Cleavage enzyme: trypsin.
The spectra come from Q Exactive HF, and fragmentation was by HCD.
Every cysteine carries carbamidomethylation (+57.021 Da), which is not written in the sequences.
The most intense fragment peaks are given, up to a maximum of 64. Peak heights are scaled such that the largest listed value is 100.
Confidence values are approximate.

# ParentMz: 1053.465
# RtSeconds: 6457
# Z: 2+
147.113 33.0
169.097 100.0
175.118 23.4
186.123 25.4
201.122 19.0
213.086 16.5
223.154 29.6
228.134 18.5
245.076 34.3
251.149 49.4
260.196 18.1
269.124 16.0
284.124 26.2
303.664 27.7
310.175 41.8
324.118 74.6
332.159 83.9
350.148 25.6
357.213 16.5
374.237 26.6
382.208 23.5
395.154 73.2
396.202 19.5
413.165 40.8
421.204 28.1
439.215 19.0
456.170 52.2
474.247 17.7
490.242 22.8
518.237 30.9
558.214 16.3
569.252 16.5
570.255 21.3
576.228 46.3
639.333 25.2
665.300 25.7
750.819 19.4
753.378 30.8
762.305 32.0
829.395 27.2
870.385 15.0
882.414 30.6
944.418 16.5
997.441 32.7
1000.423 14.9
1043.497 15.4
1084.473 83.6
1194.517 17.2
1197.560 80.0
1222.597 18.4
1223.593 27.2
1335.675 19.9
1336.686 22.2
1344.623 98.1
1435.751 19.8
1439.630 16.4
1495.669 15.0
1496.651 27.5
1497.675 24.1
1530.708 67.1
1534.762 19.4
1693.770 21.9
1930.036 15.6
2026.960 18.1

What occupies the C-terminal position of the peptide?
It is lysine (K).

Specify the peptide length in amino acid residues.
It has 17 residues.

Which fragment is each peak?
m/z 147.113: y1
m/z 310.175: y2
m/z 439.215: y3
m/z 639.333: y5
m/z 753.378: y6
m/z 882.414: y7
m/z 997.441: y8
m/z 1084.473: y9
m/z 1197.560: y10
m/z 1344.623: y11
m/z 1530.708: y12
m/z 1693.770: y13
m/z 245.076: b2
m/z 413.165: b4
m/z 576.228: b5
m/z 762.305: b6
m/z 421.204: y3-H2O
m/z 324.118: b3-H2O
m/z 395.154: b4-H2O
m/z 558.214: b5-H2O
m/z 169.097: PA internal
m/z 201.122: LS internal
m/z 213.086: DP internal
m/z 284.124: DPA internal
m/z 332.159: PAY internal
m/z 350.148: YW internal
m/z 518.237: PAYW internal

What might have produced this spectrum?
EDPAYWFLSDENSLEYK
Confidence: 99%

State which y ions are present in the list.
y1, y2, y3, y5, y6, y7, y8, y9, y10, y11, y12 and y13.

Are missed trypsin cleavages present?
No site was missed.

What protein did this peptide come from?
SURP and G-patch domain-containing protein 2 (SUGP2, Q8IX01, Homo sapiens), residues 612 to 628.

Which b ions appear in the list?
b2, b4, b5 and b6.